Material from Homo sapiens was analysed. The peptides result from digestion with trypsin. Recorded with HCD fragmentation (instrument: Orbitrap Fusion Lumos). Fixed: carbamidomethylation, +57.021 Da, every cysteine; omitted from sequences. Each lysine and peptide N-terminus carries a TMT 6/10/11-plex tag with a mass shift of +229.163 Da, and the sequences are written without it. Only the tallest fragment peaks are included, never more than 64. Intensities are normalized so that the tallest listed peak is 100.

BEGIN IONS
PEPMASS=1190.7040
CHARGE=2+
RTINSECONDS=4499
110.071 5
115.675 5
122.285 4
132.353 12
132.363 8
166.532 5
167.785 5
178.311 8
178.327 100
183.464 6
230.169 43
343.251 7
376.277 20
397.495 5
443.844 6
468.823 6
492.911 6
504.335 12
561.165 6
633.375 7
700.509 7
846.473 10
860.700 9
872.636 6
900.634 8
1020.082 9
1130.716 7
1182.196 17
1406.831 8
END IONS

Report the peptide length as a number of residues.
It contains 14 residues.

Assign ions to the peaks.
230.169 whole tag; 343.251 b1+; 376.277 y1+; 504.335 y2+; 633.375 y3+; 700.509 b2+; 846.473 y5+; 872.636 a4+; 900.634 b4+; 1130.716 b6+; 1182.196 precursor-NH3++

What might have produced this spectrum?
IKSLTEYLQNVEQK
Estimated confidence: 0.99

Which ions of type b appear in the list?
b1, b2, b4 and b6.

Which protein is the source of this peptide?
Kinesin-1 heavy chain (KIF5B, P33176), residues 643 to 656.

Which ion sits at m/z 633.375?
m/z 633.375 is assigned as y3+, that is, the last 3 residues (EQK), charge 1+.

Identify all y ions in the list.
y1, y2, y3 and y5.